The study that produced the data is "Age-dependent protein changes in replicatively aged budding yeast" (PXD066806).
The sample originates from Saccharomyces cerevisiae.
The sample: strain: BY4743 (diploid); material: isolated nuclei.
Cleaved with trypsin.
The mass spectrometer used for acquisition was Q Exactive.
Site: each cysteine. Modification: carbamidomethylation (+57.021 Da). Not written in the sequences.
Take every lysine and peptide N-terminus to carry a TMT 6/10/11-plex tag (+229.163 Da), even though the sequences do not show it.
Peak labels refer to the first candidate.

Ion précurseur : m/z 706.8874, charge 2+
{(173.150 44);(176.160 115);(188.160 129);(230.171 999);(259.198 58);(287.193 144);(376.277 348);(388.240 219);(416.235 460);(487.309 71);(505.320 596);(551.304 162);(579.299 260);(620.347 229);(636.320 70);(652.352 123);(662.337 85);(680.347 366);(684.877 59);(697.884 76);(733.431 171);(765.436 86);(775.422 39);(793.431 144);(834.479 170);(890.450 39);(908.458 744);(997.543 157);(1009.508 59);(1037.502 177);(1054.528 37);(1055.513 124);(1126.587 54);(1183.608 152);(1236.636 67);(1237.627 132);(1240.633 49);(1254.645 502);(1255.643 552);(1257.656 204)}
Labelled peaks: 376.277 y1 +K | 505.320 y2 +E | 620.347 y3 +D | 733.431 y4 +L | 834.479 y5 +T | 997.543 y6 +Y | 1126.587 y7 +E | 287.193 b1 +G | 416.235 b2 +E | 579.299 b3 +Y | 680.347 b4 +T | 793.431 b5 +L | 908.458 b6 +D | 1037.502 b7 +E | 487.309 y2-H2O | 662.337 b4-H2O | 775.422 b5-H2O | 890.450 b6-H2O | 259.198 a1 | 388.240 a2 | 551.304 a3 | 652.352 a4 | 765.436 a5 | 1009.508 a7 | 697.884 precursor-H2O^2+ | 230.171 cleaved tag
Candidates:
1) GEYTLDEK (very high)
Mods: only the fixed ones
Theoretical neutral mass: 1411.7601 Da
Precursor mass error: +0.1 ppm
Intensity explained: 73%
Cleavages seen: 7 of 7
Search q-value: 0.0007
From protein: V-type proton ATPase catalytic subunit A (VMA1, P17255)
Observed mass: 1411.760 Da
Termini: one end was not made by the enzyme
Order not shown by the fragments: none